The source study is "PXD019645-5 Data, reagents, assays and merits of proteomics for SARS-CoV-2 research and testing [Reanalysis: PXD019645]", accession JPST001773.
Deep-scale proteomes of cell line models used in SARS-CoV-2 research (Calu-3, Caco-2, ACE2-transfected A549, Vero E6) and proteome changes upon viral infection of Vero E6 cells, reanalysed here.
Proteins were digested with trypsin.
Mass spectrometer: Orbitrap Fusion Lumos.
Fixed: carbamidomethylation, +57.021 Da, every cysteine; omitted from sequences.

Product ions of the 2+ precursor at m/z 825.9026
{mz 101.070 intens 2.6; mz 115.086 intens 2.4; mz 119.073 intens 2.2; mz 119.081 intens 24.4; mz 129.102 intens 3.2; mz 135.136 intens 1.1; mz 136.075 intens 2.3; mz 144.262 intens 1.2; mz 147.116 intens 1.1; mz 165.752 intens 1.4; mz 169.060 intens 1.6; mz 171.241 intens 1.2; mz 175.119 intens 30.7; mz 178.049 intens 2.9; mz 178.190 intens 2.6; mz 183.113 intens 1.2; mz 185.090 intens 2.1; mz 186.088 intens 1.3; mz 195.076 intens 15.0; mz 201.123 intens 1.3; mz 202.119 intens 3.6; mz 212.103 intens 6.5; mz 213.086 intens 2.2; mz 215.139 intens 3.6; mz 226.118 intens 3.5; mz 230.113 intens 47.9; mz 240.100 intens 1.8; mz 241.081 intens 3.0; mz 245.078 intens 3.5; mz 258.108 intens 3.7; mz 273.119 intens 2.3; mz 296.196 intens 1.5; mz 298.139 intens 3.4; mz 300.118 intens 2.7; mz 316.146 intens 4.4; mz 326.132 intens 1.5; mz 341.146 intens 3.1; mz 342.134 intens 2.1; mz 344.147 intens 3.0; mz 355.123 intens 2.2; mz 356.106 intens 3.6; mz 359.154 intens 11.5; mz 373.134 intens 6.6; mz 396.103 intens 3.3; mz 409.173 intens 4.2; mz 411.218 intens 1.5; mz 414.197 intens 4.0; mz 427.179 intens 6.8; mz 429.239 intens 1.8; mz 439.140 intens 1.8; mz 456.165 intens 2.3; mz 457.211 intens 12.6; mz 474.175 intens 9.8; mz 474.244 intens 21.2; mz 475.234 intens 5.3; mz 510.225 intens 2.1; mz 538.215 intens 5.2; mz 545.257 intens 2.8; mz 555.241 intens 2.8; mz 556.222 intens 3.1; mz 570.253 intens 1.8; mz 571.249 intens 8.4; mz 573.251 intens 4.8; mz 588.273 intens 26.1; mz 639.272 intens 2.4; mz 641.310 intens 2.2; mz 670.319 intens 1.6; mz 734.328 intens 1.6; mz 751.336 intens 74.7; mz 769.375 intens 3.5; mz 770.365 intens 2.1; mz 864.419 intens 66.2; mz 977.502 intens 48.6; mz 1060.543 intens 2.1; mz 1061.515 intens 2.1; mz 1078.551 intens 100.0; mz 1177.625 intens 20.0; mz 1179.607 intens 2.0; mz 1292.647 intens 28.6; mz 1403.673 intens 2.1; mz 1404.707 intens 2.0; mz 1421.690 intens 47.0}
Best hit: TQEDVTIIYNPSDR (99%)
Molecular formula: C70H111N19O27
Explained intensity: 77%
Bond coverage: 9 of 13
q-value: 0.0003
Precursor neutral mass: 1649.791 Da
Marked peaks:
imm. Q 101.07
imm. Y 136.08
y(1) 175.12
internal VT-H2O 183.11
internal PS 185.09
internal VT 201.12
a(2) 202.12
b(2)-H2O 212.10
b(2)-NH3 213.09
internal TI 215.14
b(2) 230.11
internal QE-H2O 240.10
internal ED 245.08
internal QE 258.11
y(2)-NH3 273.12
internal PSD 300.12
internal EDV-H2O 326.13
b(3)-H2O 341.15
internal EDV 344.15
internal QED-H2O 355.12
b(3) 359.15
internal QED 373.13
a(5) 545.26
b(5)-H2O 555.24
b(5)-NH3 556.22
y(5)-NH3 571.25
b(5) 573.25
y(5) 588.27
y(6) 751.34
b(7)-H2O 769.38
y(7) 864.42
y(8) 977.50
y(9)-H2O 1060.54
y(9)-NH3 1061.52
y(9) 1078.55
y(10) 1177.63
y(11) 1292.65
y(12)-H2O 1403.67
y(12) 1421.69